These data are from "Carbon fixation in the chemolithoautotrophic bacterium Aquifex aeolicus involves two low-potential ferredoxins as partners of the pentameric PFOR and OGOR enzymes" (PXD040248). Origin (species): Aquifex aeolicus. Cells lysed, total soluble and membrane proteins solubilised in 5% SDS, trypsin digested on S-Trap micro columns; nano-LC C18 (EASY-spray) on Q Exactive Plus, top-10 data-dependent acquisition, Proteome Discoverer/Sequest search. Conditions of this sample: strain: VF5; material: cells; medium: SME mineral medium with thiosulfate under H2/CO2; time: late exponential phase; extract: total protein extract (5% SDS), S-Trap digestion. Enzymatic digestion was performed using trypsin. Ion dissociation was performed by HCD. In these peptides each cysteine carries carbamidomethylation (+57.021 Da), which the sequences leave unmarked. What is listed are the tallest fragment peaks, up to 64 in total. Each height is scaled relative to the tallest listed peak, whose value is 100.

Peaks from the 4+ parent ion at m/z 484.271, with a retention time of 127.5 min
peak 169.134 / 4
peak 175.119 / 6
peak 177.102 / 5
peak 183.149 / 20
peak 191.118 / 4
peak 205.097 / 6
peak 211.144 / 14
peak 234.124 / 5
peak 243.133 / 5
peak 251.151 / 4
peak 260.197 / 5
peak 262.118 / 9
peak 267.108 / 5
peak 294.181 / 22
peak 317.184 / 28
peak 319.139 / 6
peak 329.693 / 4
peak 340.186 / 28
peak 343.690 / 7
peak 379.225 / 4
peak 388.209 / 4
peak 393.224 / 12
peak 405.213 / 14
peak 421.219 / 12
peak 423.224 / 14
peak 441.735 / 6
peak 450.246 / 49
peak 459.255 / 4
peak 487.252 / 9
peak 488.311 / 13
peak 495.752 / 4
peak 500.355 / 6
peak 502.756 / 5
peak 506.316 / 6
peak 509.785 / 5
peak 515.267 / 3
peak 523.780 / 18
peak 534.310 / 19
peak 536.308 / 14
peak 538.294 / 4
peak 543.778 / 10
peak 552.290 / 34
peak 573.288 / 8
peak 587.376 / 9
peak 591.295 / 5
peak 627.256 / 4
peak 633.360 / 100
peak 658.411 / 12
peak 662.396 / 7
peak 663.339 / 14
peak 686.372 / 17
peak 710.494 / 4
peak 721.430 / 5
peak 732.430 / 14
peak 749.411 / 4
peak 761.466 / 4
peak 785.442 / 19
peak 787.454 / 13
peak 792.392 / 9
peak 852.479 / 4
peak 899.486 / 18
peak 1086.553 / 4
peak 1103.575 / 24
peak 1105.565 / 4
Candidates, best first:
- IHHANLVNFGVVPLEFK (99%)
Formula: C92H140N24O22; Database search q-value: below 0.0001
Peak assignments: 177.102 is internal FG-CO; 183.149 is internal PL-CO; 205.097 is internal FG; 211.144 is internal PL; 234.124 is internal NF-CO; 243.133 is internal LE; 251.151 is b2; 262.118 is internal NF; 294.181 is y2; 317.184 is y5²⁺; 319.139 is internal NFG; 340.186 is internal PLE; 343.690 is b6²⁺; 388.209 is b3; 393.224 is b7²⁺; 405.213 is y3-H2O; 423.224 is y3; 441.735 is b8-NH3²⁺; 450.246 is b8²⁺; 487.252 is internal PLEF; 509.785 is y9-NH3²⁺; 515.267 is b9-NH3²⁺; 523.780 is b9²⁺; 536.308 is y4; 543.778 is b10-NH3²⁺; 552.290 is b10²⁺; 573.288 is b5; 633.360 is y5; 686.372 is b6; 732.430 is y6; 785.442 is b7; 899.486 is b8; 1086.553 is b10-NH3; 1103.575 is b10